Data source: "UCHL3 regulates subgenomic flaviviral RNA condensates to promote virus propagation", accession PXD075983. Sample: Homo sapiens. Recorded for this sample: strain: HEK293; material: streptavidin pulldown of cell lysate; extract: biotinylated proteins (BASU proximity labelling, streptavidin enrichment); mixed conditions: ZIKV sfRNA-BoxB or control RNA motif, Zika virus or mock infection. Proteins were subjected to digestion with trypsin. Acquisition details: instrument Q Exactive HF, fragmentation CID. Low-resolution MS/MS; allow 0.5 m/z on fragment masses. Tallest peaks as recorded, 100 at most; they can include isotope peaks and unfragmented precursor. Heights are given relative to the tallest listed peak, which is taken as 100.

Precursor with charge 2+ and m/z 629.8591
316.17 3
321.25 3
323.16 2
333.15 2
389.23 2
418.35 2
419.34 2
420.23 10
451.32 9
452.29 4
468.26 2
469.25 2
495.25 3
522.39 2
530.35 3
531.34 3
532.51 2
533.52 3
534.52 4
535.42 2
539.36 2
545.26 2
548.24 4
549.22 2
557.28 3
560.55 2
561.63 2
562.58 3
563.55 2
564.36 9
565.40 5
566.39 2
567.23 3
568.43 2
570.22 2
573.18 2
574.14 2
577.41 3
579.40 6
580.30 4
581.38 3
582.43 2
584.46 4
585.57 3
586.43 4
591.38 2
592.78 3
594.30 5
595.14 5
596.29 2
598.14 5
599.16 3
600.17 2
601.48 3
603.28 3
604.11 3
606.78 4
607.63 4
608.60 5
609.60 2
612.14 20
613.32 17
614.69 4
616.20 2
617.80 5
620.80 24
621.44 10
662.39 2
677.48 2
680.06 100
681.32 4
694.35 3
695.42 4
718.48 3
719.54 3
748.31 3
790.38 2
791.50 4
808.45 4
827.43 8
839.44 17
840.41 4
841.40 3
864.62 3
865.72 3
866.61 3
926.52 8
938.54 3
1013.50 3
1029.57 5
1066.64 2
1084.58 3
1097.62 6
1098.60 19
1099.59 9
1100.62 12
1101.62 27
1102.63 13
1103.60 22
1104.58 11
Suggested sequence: [TMTpro]-DFIFVSAR 95%
Precursor mass error: -0.4 ppm
Bonds covered: 7 of 7
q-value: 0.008
Source protein: Phosphatidylinositol 3,4,5-trisphosphate 5-phosphatase 2 (INPPL1, O15357)
Protein positions: 392-399
Taxon: Homo sapiens
Observed mass: 1257.704 Da
Residues the ladder does not order: none
Identified fragments:
y3: 333.15
y5: 579.40
y7: 839.44
b1: 420.23
b2: 567.23
b4: 827.43
b5: 926.52
b6: 1013.50
b7: 1084.58
y3-NH3: 316.17
b3-H2O: 662.39
b7-H2O: 1066.64
a2: 539.36
precursor-H2O 2+: 620.80
y7 iso1: 840.41